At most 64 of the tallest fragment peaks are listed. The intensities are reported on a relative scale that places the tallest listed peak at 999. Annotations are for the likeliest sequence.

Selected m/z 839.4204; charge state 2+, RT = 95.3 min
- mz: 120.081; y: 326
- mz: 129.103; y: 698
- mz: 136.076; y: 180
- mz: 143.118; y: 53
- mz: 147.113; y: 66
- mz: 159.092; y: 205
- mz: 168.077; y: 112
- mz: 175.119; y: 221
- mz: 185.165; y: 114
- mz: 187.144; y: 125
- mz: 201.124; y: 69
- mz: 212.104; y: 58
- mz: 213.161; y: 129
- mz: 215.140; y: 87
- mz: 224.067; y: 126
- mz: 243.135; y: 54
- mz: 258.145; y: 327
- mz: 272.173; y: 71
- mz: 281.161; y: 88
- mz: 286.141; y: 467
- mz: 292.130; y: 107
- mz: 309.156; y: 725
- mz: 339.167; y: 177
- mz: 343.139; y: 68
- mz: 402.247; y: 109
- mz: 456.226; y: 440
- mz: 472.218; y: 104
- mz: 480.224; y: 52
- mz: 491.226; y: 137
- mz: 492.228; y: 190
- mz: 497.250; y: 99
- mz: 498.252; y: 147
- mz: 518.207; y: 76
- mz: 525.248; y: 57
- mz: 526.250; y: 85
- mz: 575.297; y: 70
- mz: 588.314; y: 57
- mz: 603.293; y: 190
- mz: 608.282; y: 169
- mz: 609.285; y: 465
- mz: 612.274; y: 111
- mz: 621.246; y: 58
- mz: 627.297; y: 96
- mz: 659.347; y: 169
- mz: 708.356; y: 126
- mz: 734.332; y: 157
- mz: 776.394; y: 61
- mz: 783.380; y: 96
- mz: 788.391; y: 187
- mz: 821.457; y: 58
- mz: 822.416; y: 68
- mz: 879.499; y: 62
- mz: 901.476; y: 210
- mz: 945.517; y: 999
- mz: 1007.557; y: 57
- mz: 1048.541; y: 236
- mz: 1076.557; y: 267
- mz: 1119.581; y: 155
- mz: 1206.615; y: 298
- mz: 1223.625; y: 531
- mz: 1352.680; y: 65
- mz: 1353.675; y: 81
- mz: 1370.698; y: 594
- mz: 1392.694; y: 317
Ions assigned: [(175.119, "y1 +R"), (402.247, "y3 +NL"), (588.314, "y5 +AD"), (659.347, "y6 +A"), (788.391, "y7 +E"), (901.476, "y8 +L"), (1048.541, "y9 +F"), (1119.581, "y10 +A"), (1206.615, "y11 +S"), (1392.694, "y12 +W"), (286.141, "b2 +[Carbamidomethyl]-VE"), (472.218, "b3 +W"), (612.274, "b5-H2O"), (129.103, "a1"), (258.145, "a2"), (492.228, "internal-WSAF"), (120.081, "Imm-F"), (159.092, "Imm-W")]
ID: [Carbamidomethyl]-VEWSAFLEAADNLR
Assignment confidence: fair

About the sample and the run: Species of origin: Homo sapiens. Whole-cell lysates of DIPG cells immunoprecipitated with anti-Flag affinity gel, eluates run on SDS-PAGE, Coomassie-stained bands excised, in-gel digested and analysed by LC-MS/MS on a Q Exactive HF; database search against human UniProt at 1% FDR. The sample: material: anti-Flag immunoprecipitate from whole-cell lysate; extract: Flag affinity pull-down, SDS-PAGE gel bands. The protease used was trypsin. MS/MS on Q Exactive HF, fragmentation by HCD.